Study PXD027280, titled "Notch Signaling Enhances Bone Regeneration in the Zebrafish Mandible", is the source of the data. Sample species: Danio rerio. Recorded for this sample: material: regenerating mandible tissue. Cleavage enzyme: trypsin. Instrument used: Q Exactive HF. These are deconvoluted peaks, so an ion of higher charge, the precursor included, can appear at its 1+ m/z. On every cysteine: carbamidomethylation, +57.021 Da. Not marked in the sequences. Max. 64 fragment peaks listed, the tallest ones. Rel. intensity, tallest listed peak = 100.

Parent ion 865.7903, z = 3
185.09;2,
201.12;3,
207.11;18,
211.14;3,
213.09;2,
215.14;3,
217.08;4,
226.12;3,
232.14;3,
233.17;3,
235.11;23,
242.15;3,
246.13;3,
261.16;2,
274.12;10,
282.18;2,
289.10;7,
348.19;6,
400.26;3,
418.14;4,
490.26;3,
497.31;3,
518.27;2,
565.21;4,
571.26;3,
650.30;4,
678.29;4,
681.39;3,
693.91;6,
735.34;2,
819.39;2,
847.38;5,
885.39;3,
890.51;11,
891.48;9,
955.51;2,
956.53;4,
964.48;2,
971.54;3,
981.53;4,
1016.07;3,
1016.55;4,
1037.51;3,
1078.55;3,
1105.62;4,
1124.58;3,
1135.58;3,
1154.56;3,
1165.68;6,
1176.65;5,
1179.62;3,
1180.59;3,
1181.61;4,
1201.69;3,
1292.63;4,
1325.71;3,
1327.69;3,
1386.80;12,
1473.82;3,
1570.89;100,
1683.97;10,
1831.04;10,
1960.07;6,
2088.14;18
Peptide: AYICGAEFLPSPLASKPEYALAVK [very strong]
Mods: only the fixed ones
Chemical formula: C121H187N27O34S
Precursor error: +1.4 ppm
Explained intensity: 69%
Assigned peaks: 185.09 (PS internal), 207.11 (a2), 211.14 (LP internal), 233.17 (FL-28 internal), 235.11 (b2), 246.13 (IC-28 internal), 261.16 (FL internal), 274.12 (IC internal), 282.18 (PLA internal), 289.10 (CGA internal), 348.19 (b3), 400.26 (LASK internal), 418.14 (CGAE internal), 693.91 (y13^2+), 890.51 (y8), 971.54 (y18-18^2+), 1016.07 (y19^2+), 1105.62 (y10), 1124.58 (y21^2+), 1176.65 (y11), 1386.80 (y13), 1473.82 (y14), 1570.89 (y15), 1683.97 (y16), 1831.04 (y17), 1960.07 (y18), 2088.14 (y20)